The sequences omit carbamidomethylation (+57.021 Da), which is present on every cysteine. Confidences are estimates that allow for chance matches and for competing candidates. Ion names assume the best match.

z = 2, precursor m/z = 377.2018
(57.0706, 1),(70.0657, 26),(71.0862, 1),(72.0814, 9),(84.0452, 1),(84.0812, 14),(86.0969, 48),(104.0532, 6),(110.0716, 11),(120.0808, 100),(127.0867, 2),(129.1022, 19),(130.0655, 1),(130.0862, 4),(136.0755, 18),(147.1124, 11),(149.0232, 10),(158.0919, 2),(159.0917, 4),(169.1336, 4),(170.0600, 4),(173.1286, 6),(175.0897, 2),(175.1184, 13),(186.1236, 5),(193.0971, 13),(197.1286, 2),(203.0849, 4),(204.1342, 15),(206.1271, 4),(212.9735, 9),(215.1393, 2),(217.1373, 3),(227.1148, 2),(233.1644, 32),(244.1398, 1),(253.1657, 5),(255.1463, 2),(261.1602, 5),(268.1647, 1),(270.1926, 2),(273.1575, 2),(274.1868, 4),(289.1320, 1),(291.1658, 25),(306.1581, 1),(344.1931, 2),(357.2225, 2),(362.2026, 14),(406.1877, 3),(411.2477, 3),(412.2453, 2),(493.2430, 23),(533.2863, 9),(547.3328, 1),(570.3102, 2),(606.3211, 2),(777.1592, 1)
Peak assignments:
147.1124  y1
204.1342  y2
291.1658  y3
362.2026  y4
493.2430  y5
606.3211  y6
261.1602  b2
129.1022  y1-H2O
130.0862  y1-NH3
186.1236  y2-H2O
273.1575  y3-H2O
344.1931  y4-H2O
233.1644  a2
175.0897  int MA-CO
203.0849  int MA
84.0812  K-NH3 immonium
86.0969  L/I immonium
104.0532  M immonium
120.0808  F immonium
Assignment: FLMASGK, 0.99
Formula: C34H56N8O9S | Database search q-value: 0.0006 | From protein: Rab GDP dissociation inhibitor (DPMN_121140, A0A9D4GSZ6) | Location: 80-86 | Organism: Dreissena polymorpha | Precursor neutral mass: 752.389 Da | Residues the ladder does not order: none

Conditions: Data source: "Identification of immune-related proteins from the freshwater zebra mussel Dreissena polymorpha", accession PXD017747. Organism(s): Dreissena polymorpha. Digestion enzyme: trypsin. MS instrument: Q Exactive HF.